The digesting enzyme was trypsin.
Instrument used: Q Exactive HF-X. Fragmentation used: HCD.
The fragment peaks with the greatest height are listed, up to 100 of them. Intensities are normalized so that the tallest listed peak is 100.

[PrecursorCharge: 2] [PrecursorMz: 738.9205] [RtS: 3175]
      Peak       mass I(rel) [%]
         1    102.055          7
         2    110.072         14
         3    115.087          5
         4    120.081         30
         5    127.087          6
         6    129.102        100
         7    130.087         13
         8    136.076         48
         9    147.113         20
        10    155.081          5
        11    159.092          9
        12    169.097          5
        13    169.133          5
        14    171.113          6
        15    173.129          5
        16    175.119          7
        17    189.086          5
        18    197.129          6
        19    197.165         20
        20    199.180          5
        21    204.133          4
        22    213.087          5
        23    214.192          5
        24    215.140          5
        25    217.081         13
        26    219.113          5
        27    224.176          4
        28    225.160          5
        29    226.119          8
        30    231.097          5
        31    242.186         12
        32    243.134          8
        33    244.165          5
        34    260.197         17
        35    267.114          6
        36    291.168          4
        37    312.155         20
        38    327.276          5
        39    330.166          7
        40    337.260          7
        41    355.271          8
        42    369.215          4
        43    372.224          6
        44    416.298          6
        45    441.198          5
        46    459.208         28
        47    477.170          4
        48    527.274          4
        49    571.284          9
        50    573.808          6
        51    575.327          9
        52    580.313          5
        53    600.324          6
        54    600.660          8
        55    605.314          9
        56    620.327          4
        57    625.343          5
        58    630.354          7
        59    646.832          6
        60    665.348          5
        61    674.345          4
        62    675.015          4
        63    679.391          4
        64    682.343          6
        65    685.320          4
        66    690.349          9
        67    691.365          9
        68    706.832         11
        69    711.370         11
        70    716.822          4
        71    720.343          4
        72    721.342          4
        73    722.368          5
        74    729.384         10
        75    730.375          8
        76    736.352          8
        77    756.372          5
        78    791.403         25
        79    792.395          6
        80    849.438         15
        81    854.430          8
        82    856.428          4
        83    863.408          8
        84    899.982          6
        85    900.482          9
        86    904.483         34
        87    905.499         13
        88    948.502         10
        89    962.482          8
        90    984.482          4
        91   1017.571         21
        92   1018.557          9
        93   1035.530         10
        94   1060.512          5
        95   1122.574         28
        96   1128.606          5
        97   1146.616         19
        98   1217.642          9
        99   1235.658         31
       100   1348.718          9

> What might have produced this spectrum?
KIISSVIMTEDIK, 99%

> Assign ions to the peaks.
129.102: y1-18; 1235.658: y11; 459.208: int(TEDI); 1122.574: y10; 147.113: y1; 260.197: y2; 849.438: y7; 130.087: y1-17; 242.186: b2; 1035.530: y9; 948.502: y8; 1217.642: b11; 1348.718: y12; 605.314: y5; 355.271: b3; 736.352: y6; 337.260: b3-18; 102.055: Imm-E; 600.324: b11-18(2+); 214.192: a2; 327.276: a3; 225.160: b2-17; 224.176: b2-18

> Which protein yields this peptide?
Eukaryotic translation initiation factor 4 gamma 1 (Eif4g1, Q6NZJ6), residues 718 to 730.

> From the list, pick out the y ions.
y1, y2, y5, y6, y7, y8, y9, y10, y11 and y12.

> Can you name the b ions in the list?
b2, b3 and b11.